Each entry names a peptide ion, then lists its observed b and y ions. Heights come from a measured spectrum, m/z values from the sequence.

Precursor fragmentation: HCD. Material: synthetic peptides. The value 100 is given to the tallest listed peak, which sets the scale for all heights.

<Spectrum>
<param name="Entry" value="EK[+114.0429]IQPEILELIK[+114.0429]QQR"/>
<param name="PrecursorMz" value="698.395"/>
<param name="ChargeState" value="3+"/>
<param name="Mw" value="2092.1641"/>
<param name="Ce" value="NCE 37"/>
<mzs>175.119 303.178 372.188 420.217 431.236 485.272 613.330 673.374 786.458 839.426 899.542 952.510 1028.585 1141.669 1254.753</mzs>
<intensities>33 13 18 6 32 17 18 100 79 26 63 24 86 45 13</intensities>
<annotation>"y1" "y2" "b2" "b6++" "y3" "b3" "b4" "y4" "y5" "b6" "y6" "b7" "y7" "y8" "y9"</annotation>
</Spectrum>

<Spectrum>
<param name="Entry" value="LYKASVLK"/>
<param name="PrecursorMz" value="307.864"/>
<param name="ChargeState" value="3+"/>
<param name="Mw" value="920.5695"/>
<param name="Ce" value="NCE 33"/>
<mzs>147.113 259.171 260.197 277.155 323.218 359.265 404.750 405.250 446.297 476.287 517.334 563.319 645.429 662.387</mzs>
<intensities>100 2 97 3 11 18 3 2 29 5 88 2 31 1</intensities>
<annotation>"y1" "y5++" "y2" "b2" "y6++" "y3" "y7++" "b3" "y4" "b4" "y5" "b5" "y6" "b6"</annotation>
</Spectrum>

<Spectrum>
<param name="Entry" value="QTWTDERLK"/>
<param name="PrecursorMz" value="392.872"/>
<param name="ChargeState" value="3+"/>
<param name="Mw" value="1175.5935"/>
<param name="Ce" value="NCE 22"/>
<mzs>147.113 208.653 230.114 260.197 273.174 330.687 381.211 416.298 474.251 515.751 524.775 545.341 632.267 660.367 761.415</mzs>
<intensities>8 3 4 2 82 25 100 4 79 9 16 10 2 10 11</intensities>
<annotation>"y1" "y3++" "b2" "y2" "y4++" "y5++" "y6++" "y3" "y7++" "b8++" "y8++" "y4" "b5" "y5" "y6"</annotation>
</Spectrum>

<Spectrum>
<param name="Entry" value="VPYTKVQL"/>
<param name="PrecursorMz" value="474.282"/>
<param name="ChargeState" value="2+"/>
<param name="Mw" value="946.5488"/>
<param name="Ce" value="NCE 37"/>
<mzs>132.102 197.128 260.160 295.171 424.747 461.239 487.324 588.372 589.334 688.403 751.435 848.488</mzs>
<intensities>19 39 33 3 67 6 42 100 46 4 80 9</intensities>
<annotation>"y1" "b2" "y2" "b5++" "y7++" "b4" "y4" "y5" "b5" "b6" "y6" "y7"</annotation>
</Spectrum>

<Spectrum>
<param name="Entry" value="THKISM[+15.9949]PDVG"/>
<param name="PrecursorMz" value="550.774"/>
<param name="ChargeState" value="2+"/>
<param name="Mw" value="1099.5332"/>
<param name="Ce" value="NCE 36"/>
<mzs>175.108 239.114 284.166 357.684 367.209 387.187 431.721 463.724 480.293 567.325 714.360 862.434 926.440</mzs>
<intensities>18 100 7 10 20 19 64 75 32 11 37 18 15</intensities>
<annotation>"y2" "b2" "b5++" "b6++" "b3" "y4" "y8++" "b8++" "b4" "b5" "b6" "y8" "b8"</annotation>
</Spectrum>

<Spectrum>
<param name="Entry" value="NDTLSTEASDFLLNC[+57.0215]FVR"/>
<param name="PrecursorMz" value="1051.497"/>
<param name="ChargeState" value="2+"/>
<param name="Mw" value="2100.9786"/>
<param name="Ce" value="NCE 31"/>
<mzs>175.119 230.077 274.187 331.125 421.256 444.209 531.241 581.286 632.289 695.329 761.331 808.413 832.368 921.497 1034.427 1068.566 1183.593 1270.625 1341.662 1470.705 1571.752 1658.784 1771.868</mzs>
<intensities>31 80 10 77 12 12 10 28 5 62 4 64 5 42 4 68 52 100 100 54 49 85 15</intensities>
<annotation>"y1" "b2" "y2" "b3" "y3" "b4" "b5" "y4" "b6" "y5" "b7" "y6" "b8" "y7" "b10" "y8" "y9" "y10" "y11" "y12" "y13" "y14" "y15"</annotation>
</Spectrum>

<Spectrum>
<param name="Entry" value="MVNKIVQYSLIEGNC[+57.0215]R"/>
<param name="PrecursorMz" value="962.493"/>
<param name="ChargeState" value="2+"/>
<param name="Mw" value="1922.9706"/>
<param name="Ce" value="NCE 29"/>
<mzs>175.119 231.116 345.159 473.254 506.214 586.338 635.257 685.407 748.341 790.417 813.465 847.438 861.425 948.457 976.528 1111.520 1239.579 1338.647 1451.731</mzs>
<intensities>11 7 14 21 18 43 14 21 11 11 7 14 7 36 4 46 46 100 43</intensities>
<annotation>"y1" "b2" "b3" "b4" "y4" "b5" "y5" "b6" "y6" "y13++" "b7" "y14++" "y7" "y8" "b8" "y9" "y10" "y11" "y12"</annotation>
</Spectrum>

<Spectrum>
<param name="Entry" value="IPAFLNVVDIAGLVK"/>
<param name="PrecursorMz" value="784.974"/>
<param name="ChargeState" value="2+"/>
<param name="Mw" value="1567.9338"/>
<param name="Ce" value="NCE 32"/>
<mzs>147.113 211.144 246.181 282.181 358.221 359.265 416.287 429.250 487.324 542.334 600.408 644.387 656.377 715.435 728.432 755.445 814.503 854.513 913.572 969.540 1027.615 1082.625 1140.699 1210.683 1287.767 1358.804 1455.857</mzs>
<intensities>54 100 45 78 3 8 44 86 44 17 48 4 13 50 94 17 100 8 41 27 99 7 63 14 37 38 10</intensities>
<annotation>"y1" "b2" "y2" "b3" "y7++" "y3" "y4" "b4" "y5" "b5" "y6" "y12++" "b6" "y7" "y14++" "b7" "y8" "b8" "y9" "b9" "y10" "b10" "y11" "b12" "y12" "y13" "y14"</annotation>
</Spectrum>

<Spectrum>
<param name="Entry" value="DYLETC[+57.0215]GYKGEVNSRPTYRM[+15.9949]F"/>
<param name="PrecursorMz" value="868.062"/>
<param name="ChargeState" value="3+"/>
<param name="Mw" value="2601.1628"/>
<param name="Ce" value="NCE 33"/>
<mzs>166.086 279.098 392.182 521.224 622.272 643.819 736.851 800.899 830.387 882.430 910.941 990.956 1041.480 1106.001 1162.544</mzs>
<intensities>1 100 28 8 3 4 11 8 7 4 12 9 12 9 3</intensities>
<annotation>"y1" "b2" "b3" "b4" "b5" "y10++" "y12++" "y13++" "y6" "y14++" "y15++" "y16++" "y17++" "y18++" "y19++"</annotation>
</Spectrum>

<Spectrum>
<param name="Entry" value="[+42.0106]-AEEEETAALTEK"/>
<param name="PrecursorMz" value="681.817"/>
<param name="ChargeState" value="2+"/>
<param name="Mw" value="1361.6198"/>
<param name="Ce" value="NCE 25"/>
<mzs>147.113 243.098 276.155 372.140 377.203 490.287 501.183 560.772 561.324 625.293 630.225 632.361 731.273 733.409 802.310 862.452 873.347 991.494 1120.537</mzs>
<intensities>83 65 17 71 99 55 47 8 80 7 20 75 19 89 7 100 21 86 36</intensities>
<annotation>"y1" "b2" "y2" "b3" "y3" "y4" "b4" "y10++" "y5" "y11++" "b5" "y6" "b6" "y7" "b7" "y8" "b8" "y9" "y10"</annotation>
</Spectrum>

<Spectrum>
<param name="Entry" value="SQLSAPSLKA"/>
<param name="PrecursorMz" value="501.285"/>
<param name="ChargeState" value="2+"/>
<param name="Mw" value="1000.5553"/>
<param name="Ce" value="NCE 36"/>
<mzs>216.098 218.150 258.163 329.182 331.234 418.266 515.319 586.356 673.388 786.472</mzs>
<intensities>100 28 2 7 8 5 58 13 34 36</intensities>
<annotation>"b2" "y2" "y5++" "b3" "y3" "y4" "y5" "y6" "y7" "y8"</annotation>
</Spectrum>

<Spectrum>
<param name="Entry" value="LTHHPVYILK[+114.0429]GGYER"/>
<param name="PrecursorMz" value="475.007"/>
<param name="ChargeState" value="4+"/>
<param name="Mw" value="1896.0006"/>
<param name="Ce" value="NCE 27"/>
<mzs>175.119 215.139 245.132 293.658 304.162 343.193 352.198 412.206 424.724 439.587 458.594 467.225 468.749 470.258 481.266 489.257 515.944 524.246 537.808 561.630 581.268 595.313 606.822 656.356 658.877 685.378 704.883 773.412 823.406 848.441 936.490 961.525 1049.574 1074.609</mzs>
<intensities>6 7 1 1 5 8 4 11 15 4 1 5 10 3 27 10 1 23 15 4 100 12 5 2 1 5 4 2 10 12 7 14 1 2</intensities>
<annotation>"y1" "b2" "b4++" "b5++" "y2" "b6++" "b3" "y6++" "b7++" "b10+++" "b11+++" "y3" "y7++" "y11+++" "b8++" "b4" "y12+++" "y4" "b9++" "y13+++" "y5" "y14+++" "y9++" "y10++" "b10++" "b6" "y11++" "y12++" "y6" "b7" "y7" "b8" "y8" "b9"</annotation>
</Spectrum>

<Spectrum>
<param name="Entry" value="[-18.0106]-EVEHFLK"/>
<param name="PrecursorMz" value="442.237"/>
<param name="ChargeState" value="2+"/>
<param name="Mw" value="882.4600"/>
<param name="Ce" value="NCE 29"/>
<mzs>147.113 211.108 260.197 272.666 337.187 340.150 386.721 407.265 477.209 544.324 624.278 673.367 737.362</mzs>
<intensities>100 17 37 24 17 3 4 60 97 45 98 18 39</intensities>
<annotation>"y1" "b2" "y2" "y4++" "y5++" "b3" "y6++" "y3" "b4" "y4" "b5" "y5" "b6"</annotation>
</Spectrum>